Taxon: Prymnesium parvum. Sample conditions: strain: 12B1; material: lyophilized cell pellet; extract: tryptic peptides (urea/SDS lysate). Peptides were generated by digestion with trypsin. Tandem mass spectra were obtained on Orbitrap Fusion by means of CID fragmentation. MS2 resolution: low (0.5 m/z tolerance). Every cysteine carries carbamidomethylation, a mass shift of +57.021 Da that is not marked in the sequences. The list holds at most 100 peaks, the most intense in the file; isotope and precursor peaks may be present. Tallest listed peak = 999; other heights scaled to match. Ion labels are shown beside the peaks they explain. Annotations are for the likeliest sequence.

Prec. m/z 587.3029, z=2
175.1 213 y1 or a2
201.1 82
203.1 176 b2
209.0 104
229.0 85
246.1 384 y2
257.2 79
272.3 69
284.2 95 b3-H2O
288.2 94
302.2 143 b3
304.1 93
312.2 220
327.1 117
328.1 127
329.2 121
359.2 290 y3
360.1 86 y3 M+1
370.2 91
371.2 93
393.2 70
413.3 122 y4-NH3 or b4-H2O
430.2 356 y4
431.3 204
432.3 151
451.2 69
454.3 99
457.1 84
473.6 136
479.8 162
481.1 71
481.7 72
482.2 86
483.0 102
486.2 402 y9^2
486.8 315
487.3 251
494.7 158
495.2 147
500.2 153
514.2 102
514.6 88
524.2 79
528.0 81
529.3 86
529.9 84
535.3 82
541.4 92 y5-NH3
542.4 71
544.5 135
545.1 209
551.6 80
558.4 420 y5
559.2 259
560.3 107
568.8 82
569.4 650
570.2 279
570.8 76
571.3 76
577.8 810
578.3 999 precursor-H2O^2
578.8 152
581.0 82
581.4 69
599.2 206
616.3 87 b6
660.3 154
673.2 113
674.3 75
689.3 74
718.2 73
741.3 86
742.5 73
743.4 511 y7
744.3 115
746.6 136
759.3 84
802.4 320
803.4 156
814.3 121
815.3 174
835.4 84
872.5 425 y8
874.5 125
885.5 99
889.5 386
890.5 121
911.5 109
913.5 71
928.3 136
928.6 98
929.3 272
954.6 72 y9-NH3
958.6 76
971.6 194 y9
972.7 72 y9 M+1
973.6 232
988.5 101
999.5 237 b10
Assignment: AMVENAQALAR
Estimated confidence: confident
Could also be: -
Modified residues: none; Molecular formula: C48H84N16O16S; Theoretical neutral mass: 1172.5972 Da; Precursor mass error: -5.1 ppm; Explained intensity: 32%; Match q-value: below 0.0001; Protein match: fructose-bisphosphate aldolase (AB1Y20_021484, A0AB34JLC3); Species: Prymnesium parvum; Order taken from the database: A1-M2, N5-A6